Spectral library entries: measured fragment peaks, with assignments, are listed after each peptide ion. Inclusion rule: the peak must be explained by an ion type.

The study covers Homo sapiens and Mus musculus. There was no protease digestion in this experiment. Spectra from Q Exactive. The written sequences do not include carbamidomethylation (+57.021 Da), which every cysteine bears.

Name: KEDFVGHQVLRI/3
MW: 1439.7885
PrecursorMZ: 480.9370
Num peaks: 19
102.06 8 immonium E
110.07 33 immonium H
120.08 100 immonium F
240.13 5 b2-18
355.16 5 b3-18
401.29 6 y3
407.20 4 b7(2+)
411.75 9 y7(2+)
500.35 21 y4
628.41 33 y5
656.86 10 y11(2+)
676.32 5 b6
765.47 15 y6
822.49 24 y7
921.55 11 y8
1068.63 8 y9
1183.65 18 y10
1294.68 15 y11-18
1309.68 19 b11
Reliability: very strong